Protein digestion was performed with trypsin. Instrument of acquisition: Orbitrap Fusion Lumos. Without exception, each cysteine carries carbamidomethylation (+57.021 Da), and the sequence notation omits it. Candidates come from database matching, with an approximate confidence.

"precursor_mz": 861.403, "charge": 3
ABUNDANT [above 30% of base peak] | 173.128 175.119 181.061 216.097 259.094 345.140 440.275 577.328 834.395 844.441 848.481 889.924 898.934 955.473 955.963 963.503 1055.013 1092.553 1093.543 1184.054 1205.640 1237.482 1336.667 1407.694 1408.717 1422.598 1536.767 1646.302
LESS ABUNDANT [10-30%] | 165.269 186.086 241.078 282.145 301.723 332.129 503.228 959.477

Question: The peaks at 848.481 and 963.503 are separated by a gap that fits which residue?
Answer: Observed 115.022, residue mass 115.027, matched to aspartate (D).

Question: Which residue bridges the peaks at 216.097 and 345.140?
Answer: That is a gap of 129.043, so it matches glutamate (E) (residue mass 129.043).

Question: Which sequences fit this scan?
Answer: SQEEAQLEMEAMLEDTGLHHKR, firm

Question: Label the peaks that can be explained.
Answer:
* 175.119 = y1
* 216.097 = b2
* 259.094 = internal EE
* 332.129 = internal MEA
* 345.140 = b3
* 440.275 = y3
* 577.328 = y4
* 834.395 = y14 2+
* 848.481 = y7
* 889.924 = y15-H2O 2+
* 898.934 = y15 2+
* 955.473 = y16 2+
* 963.503 = y8
* 1055.013 = y18 2+
* 1092.553 = y9
* 1184.054 = y20 2+
* 1205.640 = y10
* 1336.667 = y11
* 1407.694 = y12
* 1536.767 = y13

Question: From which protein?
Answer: Retinal-specific phospholipid-transporting ATPase ABCA4 (ABCA4, P78363), residues 1034 to 1055.

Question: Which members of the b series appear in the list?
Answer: b2 and b3.

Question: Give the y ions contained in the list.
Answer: y1, y3, y4, y7, y8, y9, y10, y11, y12, y13, y14, y15, y16, y18 and y20.